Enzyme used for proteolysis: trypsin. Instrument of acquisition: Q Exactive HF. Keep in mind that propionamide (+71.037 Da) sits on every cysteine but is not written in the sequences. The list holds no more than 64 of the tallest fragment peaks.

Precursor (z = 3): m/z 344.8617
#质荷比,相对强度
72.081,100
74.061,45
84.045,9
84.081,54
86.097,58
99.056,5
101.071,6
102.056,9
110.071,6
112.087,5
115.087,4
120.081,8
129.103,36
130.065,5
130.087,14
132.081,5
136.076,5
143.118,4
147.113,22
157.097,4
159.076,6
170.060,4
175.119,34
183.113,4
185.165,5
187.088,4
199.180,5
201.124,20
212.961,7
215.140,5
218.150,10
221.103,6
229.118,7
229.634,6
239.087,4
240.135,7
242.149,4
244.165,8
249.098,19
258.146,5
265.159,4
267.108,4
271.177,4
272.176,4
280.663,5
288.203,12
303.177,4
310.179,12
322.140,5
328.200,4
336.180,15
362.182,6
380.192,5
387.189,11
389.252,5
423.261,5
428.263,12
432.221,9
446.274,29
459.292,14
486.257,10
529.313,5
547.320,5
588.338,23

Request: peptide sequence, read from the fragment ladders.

Precursor: m/z 344.8617; charge: 3+; neutral mass: 1031.563 Da.

From the C-terminus, the y series, with water plus one proton (19.018) as its origin:
y1 175.119: +156.101 = R
y2 288.203: +113.084 = L/I
y3 389.252: +101.049 = T
y4 446.274: +57.022 = G
y5 547.320: +101.046 = T
Whole peptide (MH+) minus the last y ion: 485.25 = an open gap

The b series goes from the N-terminus, and its starting value is a proton (1.007):
b2 258.146: +257.139 = a gap (could be E + K, or R + T, in either order)
b3 387.189: +129.043 = E
b4 486.257: +99.068 = V

From these steps alone: <257.139>EVTGTLR. Each L may be isoleucine.

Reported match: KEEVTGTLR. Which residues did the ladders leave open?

The gap of 257.139 is KE, calculated 257.138.
Total: 1031.561 Da calculated, 1031.563 Da from the precursor.

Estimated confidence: confident
Peaks accounted for: Imm-V (72.081) | Imm-L/I (86.097) | Imm-K-NH3 (84.081) | Imm-T (74.061) | y1 (175.119) | y4 (446.274) | y4-H2O (428.263) | y2 (288.203) | b3 (387.189) | b4 (486.257) | Imm-E (102.056) | Imm-E-H2O (84.045) | b2-H2O (240.135) | y5-H2O (529.313) | b2 (258.146) | y3 (389.252) | y5 (547.320) | Imm-R-NH3 (112.087) | y5-H2O(2+) (265.159) | y2-NH3 (271.177)